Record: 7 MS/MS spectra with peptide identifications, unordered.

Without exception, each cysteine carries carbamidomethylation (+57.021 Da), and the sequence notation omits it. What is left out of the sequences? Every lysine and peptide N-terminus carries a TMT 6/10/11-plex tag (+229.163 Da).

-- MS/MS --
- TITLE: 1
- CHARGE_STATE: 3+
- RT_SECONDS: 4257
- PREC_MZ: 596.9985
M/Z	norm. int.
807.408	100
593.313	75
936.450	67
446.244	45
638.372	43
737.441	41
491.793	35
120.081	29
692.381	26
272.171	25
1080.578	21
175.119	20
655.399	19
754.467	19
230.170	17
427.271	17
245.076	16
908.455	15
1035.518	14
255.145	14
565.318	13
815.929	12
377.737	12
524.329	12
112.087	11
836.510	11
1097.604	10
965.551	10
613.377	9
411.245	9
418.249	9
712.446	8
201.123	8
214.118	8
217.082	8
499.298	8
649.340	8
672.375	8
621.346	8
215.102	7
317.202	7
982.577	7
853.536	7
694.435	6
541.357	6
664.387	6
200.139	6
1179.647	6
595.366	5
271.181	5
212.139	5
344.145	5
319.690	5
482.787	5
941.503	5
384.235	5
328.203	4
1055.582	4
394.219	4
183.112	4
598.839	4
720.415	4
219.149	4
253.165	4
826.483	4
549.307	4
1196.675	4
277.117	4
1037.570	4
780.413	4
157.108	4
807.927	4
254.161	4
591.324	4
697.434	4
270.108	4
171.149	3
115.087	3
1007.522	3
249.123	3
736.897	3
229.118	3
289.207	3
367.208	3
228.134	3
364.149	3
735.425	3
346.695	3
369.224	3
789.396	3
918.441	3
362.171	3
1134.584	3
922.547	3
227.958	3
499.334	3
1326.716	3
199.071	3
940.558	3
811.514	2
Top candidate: SEFVDEVVNIRPR
How sure: very high
Runners-up: none
Modifications: only the fixed ones | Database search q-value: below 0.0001 | Protein: Titin (sls, Q9I7U4) | Neutral mass: 1787.974 Da
Annotation: b5 807.408; b3 593.313; b6 936.450; b2 446.244; y5-NH3 638.372; y6-NH3 737.441; y8 2+ 491.793; imm F 120.081; b4 692.381; y2 272.171; y9-NH3 1080.578; y1 175.119; y5 655.399; y6 754.467; cleaved tag 230.170; y7 2+ 427.271; internal-DE 245.076; a6 908.455; b7 1035.518; y2-NH3 255.145; a3 565.318; y6 2+ 377.737; y4-NH3 524.329; imm R-NH3 112.087; y7-NH3 836.510; y9 1097.604; y8-NH3 965.551; y3-NH3 411.245; a2 418.249; internal-EV-CO 201.123; internal-VN 214.118; internal-DE-CO 217.082; y11 2+ 672.375; internal-VD 215.102; b1 317.202; y8 982.577; y7 853.536; y4 541.357; a4 664.387; internal-NI-CO 200.139; y10-NH3 1179.647; y4 2+ 271.181; internal-VDE 344.145; y5-NH3 2+ 319.690; y8-H2O 2+ 482.787; internal-NIR 384.235; y5 2+ 328.203; y10 2+ 598.839; y9 2+ 549.307; y10 1196.675; internal-EF 277.117; y1-H2O 157.108; y2-H2O 254.161; p-NH3 3+ 591.324; a7 1007.522; internal-EF-CO 249.123; y12 2+ 736.897; internal-EV 229.118; a1 289.207; internal-NI 228.134; y6-NH3 2+ 369.224; b5-H2O 789.396; b6-H2O 918.441; internal-FVD 362.171; b8 1134.584; y11-NH3 1326.716

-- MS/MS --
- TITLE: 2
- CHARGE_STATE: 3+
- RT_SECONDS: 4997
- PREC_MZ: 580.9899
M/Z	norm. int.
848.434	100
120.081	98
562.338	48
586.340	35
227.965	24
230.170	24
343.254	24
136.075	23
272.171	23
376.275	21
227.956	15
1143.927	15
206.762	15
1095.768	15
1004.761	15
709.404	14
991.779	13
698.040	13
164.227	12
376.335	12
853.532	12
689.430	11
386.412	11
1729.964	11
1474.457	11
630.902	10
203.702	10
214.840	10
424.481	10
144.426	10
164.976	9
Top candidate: IENFDLAFGEK
How sure: very high
Runners-up: none
Modifications: only the fixed ones | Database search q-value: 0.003 | Neutral mass: 1739.948 Da
Annotation: b5 848.434; imm F 120.081; y3 562.338; b3 586.340; cleaved tag 230.170; b1 343.254; y1 376.275; y4 709.404

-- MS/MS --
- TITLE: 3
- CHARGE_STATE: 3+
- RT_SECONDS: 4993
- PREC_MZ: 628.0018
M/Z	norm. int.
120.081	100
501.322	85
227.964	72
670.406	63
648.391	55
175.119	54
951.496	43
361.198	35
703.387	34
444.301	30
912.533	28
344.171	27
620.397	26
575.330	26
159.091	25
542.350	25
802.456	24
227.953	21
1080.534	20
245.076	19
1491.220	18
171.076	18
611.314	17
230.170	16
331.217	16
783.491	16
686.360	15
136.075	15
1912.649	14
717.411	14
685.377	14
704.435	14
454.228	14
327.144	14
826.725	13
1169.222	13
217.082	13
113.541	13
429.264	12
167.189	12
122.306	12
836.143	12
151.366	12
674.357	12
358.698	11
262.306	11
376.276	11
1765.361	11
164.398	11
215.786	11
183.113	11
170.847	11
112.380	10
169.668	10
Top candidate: TLGFSTDEVQTIWR
How sure: very high
Runners-up: none
Modifications: only the fixed ones | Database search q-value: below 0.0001 | Protein: Unconventional myosin ID (Myo31DF, Q23978) | Neutral mass: 1880.984 Da
Annotation: imm F 120.081; b3 501.322; b4 648.391; y1 175.119; b7 951.496; y2 361.198; y5 703.387; b2 444.301; y2-NH3 344.171; a4 620.397; y4 575.330; imm W 159.091; y6 802.456; b8 1080.534; internal-DE 245.076; cleaved tag 230.170; b1 331.217; y5-NH3 686.360; b5-H2O 717.411; y5-H2O 685.377; internal-TD 217.082

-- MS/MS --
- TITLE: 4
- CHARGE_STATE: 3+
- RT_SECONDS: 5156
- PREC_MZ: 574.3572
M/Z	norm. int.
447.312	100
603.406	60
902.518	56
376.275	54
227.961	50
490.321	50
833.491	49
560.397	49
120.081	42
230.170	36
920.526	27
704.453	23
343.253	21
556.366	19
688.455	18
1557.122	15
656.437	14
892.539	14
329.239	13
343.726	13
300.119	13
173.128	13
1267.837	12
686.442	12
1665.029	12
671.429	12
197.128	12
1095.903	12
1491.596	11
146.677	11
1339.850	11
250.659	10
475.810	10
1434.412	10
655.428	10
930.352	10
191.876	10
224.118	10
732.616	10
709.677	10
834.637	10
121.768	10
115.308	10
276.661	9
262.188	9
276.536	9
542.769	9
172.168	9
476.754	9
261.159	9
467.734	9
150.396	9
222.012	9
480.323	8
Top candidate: LFITESLQIAK
How sure: very high
Runners-up: none
Modifications: only the fixed ones | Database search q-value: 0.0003 | Protein: Eukaryotic translation initiation factor 3 subunit H (eIF3h, Q9U9Q4) | Neutral mass: 1720.050 Da
Annotation: y2 447.312; b3 603.406; b6-H2O 902.518; y1 376.275; b2 490.321; b5 833.491; y3 560.397; imm F 120.081; cleaved tag 230.170; b6 920.526; b4 704.453; b1 343.253; y4 688.455; b4-H2O 686.442; y4-NH3 671.429; internal-FI 261.159

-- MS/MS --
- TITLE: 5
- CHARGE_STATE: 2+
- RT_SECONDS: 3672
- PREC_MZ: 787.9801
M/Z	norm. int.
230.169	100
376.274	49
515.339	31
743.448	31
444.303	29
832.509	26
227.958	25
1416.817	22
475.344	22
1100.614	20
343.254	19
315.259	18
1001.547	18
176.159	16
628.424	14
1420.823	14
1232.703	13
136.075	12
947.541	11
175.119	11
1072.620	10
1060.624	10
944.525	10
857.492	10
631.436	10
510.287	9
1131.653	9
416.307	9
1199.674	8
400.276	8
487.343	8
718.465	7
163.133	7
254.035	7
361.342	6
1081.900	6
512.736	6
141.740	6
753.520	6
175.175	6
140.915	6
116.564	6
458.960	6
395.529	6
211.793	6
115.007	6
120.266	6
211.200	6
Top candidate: LTAIDNSGVVK
How sure: very high
Runners-up: none
Modifications: only the fixed ones | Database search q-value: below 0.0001 | Protein: LD02979p (RanBP3, Q9VCI7) | Neutral mass: 1573.946 Da
Annotation: cleaved tag 230.169; y1 376.274; b3 515.339; b5 743.448; b2 444.303; y6 832.509; y2 475.344; b9 1100.614; b1 343.254; a1 315.259; b8 1001.547; b4 628.424; y10 1232.703; y7 947.541; a9 1072.620; y8 1060.624; b7 944.525; b6 857.492; y4 631.436; y9 1131.653; a2 416.307; b10 1199.674; a3 487.343; y5 718.465

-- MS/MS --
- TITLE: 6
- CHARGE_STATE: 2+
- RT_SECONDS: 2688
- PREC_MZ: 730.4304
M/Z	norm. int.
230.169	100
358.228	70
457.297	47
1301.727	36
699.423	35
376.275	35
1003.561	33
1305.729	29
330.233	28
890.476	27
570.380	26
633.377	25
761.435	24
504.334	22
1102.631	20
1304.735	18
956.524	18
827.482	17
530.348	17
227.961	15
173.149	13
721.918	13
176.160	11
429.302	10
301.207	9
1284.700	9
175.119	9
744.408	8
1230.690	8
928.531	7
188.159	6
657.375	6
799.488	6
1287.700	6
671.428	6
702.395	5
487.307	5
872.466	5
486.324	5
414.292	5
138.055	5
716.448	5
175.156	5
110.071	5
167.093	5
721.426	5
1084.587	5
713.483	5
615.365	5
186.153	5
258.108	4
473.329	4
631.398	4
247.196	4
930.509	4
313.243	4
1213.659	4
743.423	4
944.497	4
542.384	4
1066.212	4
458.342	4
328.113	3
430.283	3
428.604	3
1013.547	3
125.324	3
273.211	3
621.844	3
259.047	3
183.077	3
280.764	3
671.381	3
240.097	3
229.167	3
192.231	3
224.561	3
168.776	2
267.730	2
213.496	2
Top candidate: QVLEQEQK
How sure: very high
Runners-up: none
Modifications: only the fixed ones | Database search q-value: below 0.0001 | Protein: LD30467p (M1BP, Q9VHM3) | Neutral mass: 1458.846 Da
Annotation: cleaved tag 230.169; b1 358.228; b2 457.297; b4 699.423; y1 376.275; y6 1003.561; a1 330.233; y5 890.476; b3 570.380; y3 633.377; y4 761.435; y2 504.334; y7 1102.631; b6 956.524; b5 827.482; p-NH3 2+ 721.918; a2 429.302; y4-NH3 744.408; a6 928.531; a5 799.488; a4 671.428; y2-NH3 487.307; y5-H2O 872.466; y2-H2O 486.324; p-H2O 2+ 721.426; b7 1084.587; y3-H2O 615.365; internal-EQ 258.108; y4-H2O 743.423; a3 542.384; internal-EQ-H2O 240.097

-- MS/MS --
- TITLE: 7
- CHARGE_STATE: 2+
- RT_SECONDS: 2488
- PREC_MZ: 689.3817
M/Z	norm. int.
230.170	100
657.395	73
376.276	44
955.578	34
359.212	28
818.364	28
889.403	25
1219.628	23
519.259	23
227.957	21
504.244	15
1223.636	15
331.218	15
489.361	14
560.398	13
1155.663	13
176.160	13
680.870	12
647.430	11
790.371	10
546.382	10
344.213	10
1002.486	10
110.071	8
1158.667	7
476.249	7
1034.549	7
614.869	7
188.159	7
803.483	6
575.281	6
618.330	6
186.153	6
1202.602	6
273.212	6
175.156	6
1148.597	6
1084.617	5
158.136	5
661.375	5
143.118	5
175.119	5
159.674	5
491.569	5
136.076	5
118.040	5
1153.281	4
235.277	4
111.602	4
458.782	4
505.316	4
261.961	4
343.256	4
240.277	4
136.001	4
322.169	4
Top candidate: NCANEALK
How sure: very high
Runners-up: none
Modifications: only the fixed ones | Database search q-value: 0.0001 | Neutral mass: 1376.749 Da
Annotation: cleaved tag 230.170; y1 376.276; b5 818.364; b6 889.403; b2 504.244; y2 489.361; y3 560.398; p-NH3 2+ 680.870; a5 790.371; b1 344.213; b7 1002.486; a2 476.249; y7 1034.549; y5 803.483; b3 575.281

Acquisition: This one is from Drosophila melanogaster. Digestion of the proteins employed trypsin. The fragmentation method was HCD, and the measurements were made on Orbitrap Fusion.